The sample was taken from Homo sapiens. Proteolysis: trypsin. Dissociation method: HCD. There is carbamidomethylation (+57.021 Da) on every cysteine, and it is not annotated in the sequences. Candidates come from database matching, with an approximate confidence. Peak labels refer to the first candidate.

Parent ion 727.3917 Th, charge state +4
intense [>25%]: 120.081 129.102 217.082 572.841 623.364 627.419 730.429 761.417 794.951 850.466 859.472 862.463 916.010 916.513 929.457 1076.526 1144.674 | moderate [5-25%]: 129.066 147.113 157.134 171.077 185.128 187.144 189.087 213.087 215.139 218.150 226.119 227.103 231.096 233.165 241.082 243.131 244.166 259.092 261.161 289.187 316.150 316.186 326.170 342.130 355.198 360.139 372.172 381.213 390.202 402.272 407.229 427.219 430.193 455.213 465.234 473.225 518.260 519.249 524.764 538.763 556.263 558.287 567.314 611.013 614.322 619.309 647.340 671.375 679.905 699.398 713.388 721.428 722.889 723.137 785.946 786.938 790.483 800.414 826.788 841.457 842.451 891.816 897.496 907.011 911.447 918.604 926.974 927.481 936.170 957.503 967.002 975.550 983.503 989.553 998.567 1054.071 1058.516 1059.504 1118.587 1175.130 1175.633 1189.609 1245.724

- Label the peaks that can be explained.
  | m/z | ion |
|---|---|
| 120.081 | F immonium |
| 129.102 | y1-H2O |
| 147.113 | y1 |
| 157.134 | int(LA-CO) |
| 185.128 | int(LA) |
| 187.144 | int(TL-CO) |
| 189.087 | a2 |
| 213.087 | int(ET-H2O) |
| 215.139 | int(TL) |
| 217.082 | b2 |
| 218.150 | y2 |
| 227.103 | int(PE) |
| 231.096 | int(ET) |
| 233.165 | int(FL-CO) |
| 241.082 | int(EE-H2O) |
| 259.092 | int(EE) |
| 261.161 | int(FL) |
| 289.187 | y3 |
| 316.150 | b3 |
| 316.186 | int(TLT) |
| 342.130 | int(EET-H2O) |
| 355.198 | int(PEK) |
| 360.139 | int(EET) |
| 390.202 | int(EFL) |
| 402.272 | y4 |
| 430.193 | b4 |
| 465.234 | b8 2+ |
| 473.225 | int(LEET) |
| 518.260 | int(PEKY) |
| 538.763 | b9 2+ |
| 558.287 | b5 |
| 572.841 | y10 2+ |
| 611.013 | y16 3+ |
| 623.364 | y11 2+ |
| 627.419 | y6 |
| 671.375 | b6 |
| 679.905 | y12 2+ |
| 721.428 | y13-H2O 2+ |
| 722.889 | precursor-H2O 4+ |
| 723.137 | precursor-NH3 4+ |
| 730.429 | y13 2+ |
| 785.946 | y14-H2O 2+ |
| 790.483 | y7 |
| 794.951 | y14 2+ |
| 800.414 | b7 |
| 850.466 | y15-H2O 2+ |
| 859.472 | y15 2+ |
| 897.496 | y23 3+ |
| 907.011 | y16-H2O 2+ |
| 911.447 | b8-H2O |
| 916.010 | y16 2+ |
| 916.513 | y16 2+ iso1 |
| 929.457 | b8 |
| 989.553 | y17 2+ |
| 1054.071 | y18 2+ |
| 1058.516 | b9-H2O |
| 1059.504 | b9-NH3 |
| 1076.526 | b9 |
| 1118.587 | y19 2+ |
| 1144.674 | y10 |
| 1175.130 | y20 2+ |
| 1175.633 | y20 2+ iso1 |
| 1189.609 | b10 |
| 1245.724 | y11 |

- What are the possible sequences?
  TDVNKIEEFLEETLTPEKYPKLAAK (0.99)

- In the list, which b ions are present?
  b2, b3, b4, b5, b6, b7, b8, b9 and b10.

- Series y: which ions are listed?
  y1, y2, y3, y4, y6, y7, y10, y11, y12, y13, y14, y15, y16, y17, y18, y19, y20 and y23.